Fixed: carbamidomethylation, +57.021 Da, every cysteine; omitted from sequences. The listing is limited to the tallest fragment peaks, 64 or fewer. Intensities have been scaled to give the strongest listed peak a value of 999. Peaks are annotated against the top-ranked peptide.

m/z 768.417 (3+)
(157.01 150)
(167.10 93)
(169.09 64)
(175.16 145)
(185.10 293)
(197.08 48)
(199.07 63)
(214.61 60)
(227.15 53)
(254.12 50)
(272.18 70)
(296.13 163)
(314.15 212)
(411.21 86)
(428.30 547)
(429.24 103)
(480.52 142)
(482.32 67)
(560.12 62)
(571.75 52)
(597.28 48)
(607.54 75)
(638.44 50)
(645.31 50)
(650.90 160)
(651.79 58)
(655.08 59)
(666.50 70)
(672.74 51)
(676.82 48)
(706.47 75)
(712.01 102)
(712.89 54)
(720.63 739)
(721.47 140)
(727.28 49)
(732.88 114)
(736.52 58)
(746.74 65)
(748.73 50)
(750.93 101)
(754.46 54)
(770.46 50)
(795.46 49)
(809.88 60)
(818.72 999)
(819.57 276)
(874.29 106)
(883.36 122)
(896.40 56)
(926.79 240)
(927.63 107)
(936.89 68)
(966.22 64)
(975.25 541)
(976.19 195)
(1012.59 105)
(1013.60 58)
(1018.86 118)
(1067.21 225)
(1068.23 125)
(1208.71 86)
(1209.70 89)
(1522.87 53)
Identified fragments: 157.01 -> y1-H2O, 175.16 -> y1, 214.61 -> y3(2+), 272.18 -> y4(2+), 314.15 -> y2-NH3, 411.21 -> y3-NH3, 428.30 -> y3, 429.24 -> y3 M+1, 607.54 -> y11(2+), 712.01 -> y20(3+) or y13-NH3(2+), 720.63 -> y13(2+), 818.72 -> y15(2+), 874.29 -> y16-H2O(2+) or y16-NH3(2+), 883.36 -> y16(2+), 926.79 -> y17(2+), 966.22 -> y18-H2O(2+), 975.25 -> y18(2+), 1018.86 -> y19(2+), 1067.21 -> y20(2+)
Best hit: AVPSPSEPVPESGVVSIKDPRR
Certainty: 0.99
Modified residues: none | Theoretical neutral mass: 2302.2281 Da | Explained intensity: 55% | Bonds covered: 11 of 21 | From protein: Microtubule-associated protein (Map4, A0A0G2JFH2) | Organism: Mus musculus | Neutral mass: 2302.229 Da

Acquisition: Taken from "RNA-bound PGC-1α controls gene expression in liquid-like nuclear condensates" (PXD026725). The biological source of the sample is Mus musculus. Enzyme used for proteolysis: trypsin. Fragment tolerance: 0.5 m/z.